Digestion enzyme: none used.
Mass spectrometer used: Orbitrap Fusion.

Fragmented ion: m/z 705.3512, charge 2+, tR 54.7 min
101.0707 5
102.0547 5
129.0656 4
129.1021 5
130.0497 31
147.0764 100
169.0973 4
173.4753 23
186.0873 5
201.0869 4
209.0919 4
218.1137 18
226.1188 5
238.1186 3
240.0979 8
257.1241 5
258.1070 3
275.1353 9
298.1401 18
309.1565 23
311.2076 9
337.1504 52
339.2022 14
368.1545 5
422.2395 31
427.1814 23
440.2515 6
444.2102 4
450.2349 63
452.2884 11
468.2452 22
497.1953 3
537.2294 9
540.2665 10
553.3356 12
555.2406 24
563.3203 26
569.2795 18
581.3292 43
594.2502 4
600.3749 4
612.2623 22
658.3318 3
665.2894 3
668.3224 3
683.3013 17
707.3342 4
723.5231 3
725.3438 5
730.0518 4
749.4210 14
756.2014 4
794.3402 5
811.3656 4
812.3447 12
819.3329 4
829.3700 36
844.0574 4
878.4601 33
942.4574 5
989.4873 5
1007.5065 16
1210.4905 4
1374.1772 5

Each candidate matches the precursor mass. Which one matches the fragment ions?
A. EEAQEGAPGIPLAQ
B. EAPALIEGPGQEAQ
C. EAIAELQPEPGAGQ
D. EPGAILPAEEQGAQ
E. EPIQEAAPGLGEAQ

Answer: D
Match counts for b and y ions: 3 for A, 5 for B, 3 for C, 10 for D and 5 for E.

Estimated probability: 99%
Fragment annotation: y_1 147.0764 | b_5-H2O 450.2349 | b_4-H2O 337.1504 | b_6 581.3292 | y_8 829.3700 | b_9 878.4601 | y_1-NH3 130.0497 | b_6-H2O 563.3203 | internal-PAEEQ 555.2406 | internal-PAEE 427.1814 | internal-PAEEQG 612.2623 | b_5 468.2452 | internal-PAE 298.1401 | y_2 218.1137 | b_10 1007.5065 | internal-PGAI 339.2022 | b_8 749.4210 | a_6 553.3356 | y_8-NH3 812.3447 | internal-PGAIL 452.2884 | y_3 275.1353 | a_5 440.2515 | internal-PGA 226.1188 | y_3-H2O 257.1241 | b_10-H2O 989.4873 | y_9 942.4574 | a_1 102.0547 | immonium Q 101.0707 | internal-QG 186.0873 | y_8-H2O 811.3656 | b_2-H2O 209.0919 | y_1-H2O 129.0656 | internal-PA 169.0973 | y_2-NH3 201.0869 | y_3-NH3 258.1070